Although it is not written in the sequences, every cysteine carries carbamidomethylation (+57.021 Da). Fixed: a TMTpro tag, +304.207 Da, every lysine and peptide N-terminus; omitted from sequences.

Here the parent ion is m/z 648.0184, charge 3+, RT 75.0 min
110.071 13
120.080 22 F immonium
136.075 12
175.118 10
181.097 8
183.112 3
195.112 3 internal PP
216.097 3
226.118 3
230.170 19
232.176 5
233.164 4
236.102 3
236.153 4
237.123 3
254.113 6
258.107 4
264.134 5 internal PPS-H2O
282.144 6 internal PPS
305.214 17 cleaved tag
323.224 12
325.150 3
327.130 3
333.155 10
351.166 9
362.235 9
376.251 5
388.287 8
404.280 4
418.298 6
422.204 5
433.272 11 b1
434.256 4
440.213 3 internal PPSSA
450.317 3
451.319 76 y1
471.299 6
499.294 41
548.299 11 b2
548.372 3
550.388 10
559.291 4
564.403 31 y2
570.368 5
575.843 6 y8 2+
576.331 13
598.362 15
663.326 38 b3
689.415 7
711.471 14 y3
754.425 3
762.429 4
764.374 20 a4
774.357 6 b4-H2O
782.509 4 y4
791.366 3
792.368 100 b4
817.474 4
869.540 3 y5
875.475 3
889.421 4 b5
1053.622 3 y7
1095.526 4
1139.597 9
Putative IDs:
1) QDDEPPSSAFIK (confidence 0.99)
Theoretical neutral mass: 1941.0341 Da; Explained intensity: 55%; Protein match: Small ribosomal subunit protein uS15m (Mrps15, Q9DC71); Location: 63-74; Protein's organism: Mus musculus; Stretches of unproven order: P6-S7
Looks chimeric with: AAELQEQLSSEK [z=3] - b3 (576.33); b4 (689.42); y4 (754.43); b5 (817.47)

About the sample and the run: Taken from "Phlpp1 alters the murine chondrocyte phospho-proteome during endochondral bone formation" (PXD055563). Sample from Mus musculus. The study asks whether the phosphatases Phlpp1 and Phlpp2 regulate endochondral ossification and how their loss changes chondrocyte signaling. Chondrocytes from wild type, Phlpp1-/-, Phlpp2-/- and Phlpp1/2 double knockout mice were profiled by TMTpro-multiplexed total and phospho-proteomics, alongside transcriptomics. Recorded for this sample: material: chondrocytes; extract: total protein (unenriched); fraction: 09. Protein digestion was performed with trypsin. Spectra were acquired on Orbitrap Fusion Lumos.